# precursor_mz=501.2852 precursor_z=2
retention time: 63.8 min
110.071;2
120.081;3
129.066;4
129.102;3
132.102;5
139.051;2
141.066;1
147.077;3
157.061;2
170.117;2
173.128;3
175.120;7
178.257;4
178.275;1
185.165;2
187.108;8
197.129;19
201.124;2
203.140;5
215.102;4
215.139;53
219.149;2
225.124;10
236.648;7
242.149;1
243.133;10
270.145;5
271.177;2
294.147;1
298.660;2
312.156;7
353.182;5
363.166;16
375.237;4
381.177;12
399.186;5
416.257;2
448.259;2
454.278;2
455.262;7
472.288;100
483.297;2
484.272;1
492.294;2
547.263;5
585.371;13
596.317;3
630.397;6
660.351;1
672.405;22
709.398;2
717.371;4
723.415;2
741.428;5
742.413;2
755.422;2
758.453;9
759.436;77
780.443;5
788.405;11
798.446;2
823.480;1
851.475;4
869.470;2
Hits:
1. ELSSLPSLR [confident]
Calculated monoisotopic mass: 1000.5553 Da | Mass error: +0.5 ppm | Explained intensity: 65% | Protein's organism: Homo sapiens | Precursor neutral mass: 1000.556 Da | Residues whose order the peaks leave open: E1-L2, S7-L8
Fragment assignments:
110.071;2 unassigned
120.081;3 unassigned
129.066;4 unassigned
129.102;3 unassigned
132.102;5 unassigned
139.051;2 unassigned
141.066;1 unassigned
147.077;3 unassigned
157.061;2 unassigned
170.117;2 unassigned
173.128;3 internal-LS-CO
175.120;7 y1
178.257;4 unassigned
178.275;1 unassigned
185.165;2 unassigned
187.108;8 unassigned
197.129;19 unassigned
201.124;2 internal-LS
203.140;5 unassigned
215.102;4 unassigned
215.139;53 a2
219.149;2 unassigned
225.124;10 b2-H2O
236.648;7 y4 2+
242.149;1 unassigned
243.133;10 b2
270.145;5 unassigned
271.177;2 y2-NH3
294.147;1 unassigned
298.660;2 unassigned
312.156;7 b3-H2O
353.182;5 unassigned
363.166;16 unassigned
375.237;4 y3
381.177;12 unassigned
399.186;5 b4-H2O
416.257;2 unassigned
448.259;2 unassigned
454.278;2 y4-H2O
455.262;7 y4-NH3
472.288;100 y4
483.297;2 unassigned
484.272;1 unassigned
492.294;2 unassigned
547.263;5 unassigned
585.371;13 y5
596.317;3 unassigned
630.397;6 unassigned
660.351;1 unassigned
672.405;22 y6
709.398;2 unassigned
717.371;4 unassigned
723.415;2 unassigned
741.428;5 y7-H2O
742.413;2 y7-NH3
755.422;2 unassigned
758.453;9 unassigned
759.436;77 y7
780.443;5 unassigned
788.405;11 unassigned
798.446;2 unassigned
823.480;1 unassigned
851.475;4 unassigned
869.470;2 unassigned

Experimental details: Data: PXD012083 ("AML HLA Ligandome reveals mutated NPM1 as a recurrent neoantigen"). Sample organism: Homo sapiens. Digestion: none; peptides measured without protease treatment. MS2 fragmentation method: HCD.